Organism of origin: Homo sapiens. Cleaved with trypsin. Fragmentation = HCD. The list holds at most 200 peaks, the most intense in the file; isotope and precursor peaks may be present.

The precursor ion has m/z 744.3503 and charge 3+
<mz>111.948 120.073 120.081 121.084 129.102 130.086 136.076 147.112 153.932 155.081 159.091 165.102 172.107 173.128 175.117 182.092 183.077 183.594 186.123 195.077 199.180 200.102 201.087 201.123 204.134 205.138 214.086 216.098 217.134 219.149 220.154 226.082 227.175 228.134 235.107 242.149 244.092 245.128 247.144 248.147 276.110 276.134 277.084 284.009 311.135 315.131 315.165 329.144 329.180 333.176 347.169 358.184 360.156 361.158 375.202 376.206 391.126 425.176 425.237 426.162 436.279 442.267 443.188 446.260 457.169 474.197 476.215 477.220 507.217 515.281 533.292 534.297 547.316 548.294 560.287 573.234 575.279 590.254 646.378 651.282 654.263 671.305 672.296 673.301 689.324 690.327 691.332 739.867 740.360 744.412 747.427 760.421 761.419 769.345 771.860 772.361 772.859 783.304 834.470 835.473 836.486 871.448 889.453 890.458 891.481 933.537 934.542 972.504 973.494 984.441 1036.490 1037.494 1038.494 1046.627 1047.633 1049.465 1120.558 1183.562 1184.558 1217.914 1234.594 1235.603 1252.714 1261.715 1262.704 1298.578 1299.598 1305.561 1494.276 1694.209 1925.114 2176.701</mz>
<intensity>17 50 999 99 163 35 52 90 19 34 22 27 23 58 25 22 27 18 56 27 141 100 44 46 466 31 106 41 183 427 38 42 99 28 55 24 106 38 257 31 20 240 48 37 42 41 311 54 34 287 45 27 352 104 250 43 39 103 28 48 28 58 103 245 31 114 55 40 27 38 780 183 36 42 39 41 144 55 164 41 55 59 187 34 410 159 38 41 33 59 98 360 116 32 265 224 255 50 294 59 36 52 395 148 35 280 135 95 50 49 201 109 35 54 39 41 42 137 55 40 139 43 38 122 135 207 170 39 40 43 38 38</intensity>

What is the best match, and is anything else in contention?
VFQAENPFDFM[+15.9949]ENISLEGK
ID confidence: 99%

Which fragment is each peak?
120.081 [imm. F], 121.084 [imm. F M+1], 129.102 [y1-18], 130.086 [y1-17], 147.112 [y1], 172.107 [internal QA-28], 173.128 [internal IS-28], 183.077 [internal AE-18], 186.123 [y2-18], 200.102 [internal QA], 201.087 [internal AE], 201.123 [internal IS], 204.134 [y2], 205.138 [y2 M+1], 216.098 [internal EN-28], 217.134 [internal PF-28], 219.149 [a2], 220.154 [a2 M+1], 226.082 [internal EN-18], 228.134 [internal NI], 244.092 [internal EN], 245.128 [internal PF], 247.144 [b2], 248.147 [b2 M+1], 276.134 [internal FQ], 277.084 [internal M[+15.9949]E], 311.135 [internal QAE-18], 315.131 [internal AEN], 315.165 [y3-18], 329.144 [internal QAE], 333.176 [y3], 347.169 [internal FQA], 360.156 [internal PFD], 361.158 [internal PFD M+1], 375.202 [b3], 376.206 [b3 M+1], 391.126 [internal M[+15.9949]EN], 443.188 [internal QAEN], 446.260 [y4], 474.197 [internal NPFD], 476.215 [internal FQAE], 515.281 [y5-18], 533.292 [y5], 534.297 [y5 M+1], 575.279 [b5], 646.378 [y6], 671.305 [b6-18], 672.296 [b6-17], 673.301 [b6-17 M+1], 689.324 [b6], 690.327 [b6 M+1], 691.332 [b6 M+2], 760.421 [y7], 761.419 [y7 M+1], 769.345 [b7-17], 771.860 [y13(2+)], 772.361 [y13(2+) M+1], 772.859 [y13(2+) M+2], 783.304 [internal PFDFM[+15.9949]E], 871.448 [y8-18], 889.453 [y8], 890.458 [y8 M+1], 972.504 [y9-64], 984.441 [y17-17(2+)], 1036.490 [y9], 1037.494 [y9 M+1], 1038.494 [y9 M+2], 1183.562 [y10], 1184.558 [y10 M+1], 1234.594 [y11-64], 1235.603 [y11-64 M+1], 1298.578 [y11]

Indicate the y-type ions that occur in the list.
y1, y2, y3, y4, y5, y6, y7, y8, y9, y10, y11 and y13.

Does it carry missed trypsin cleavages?
Missed sites: 0.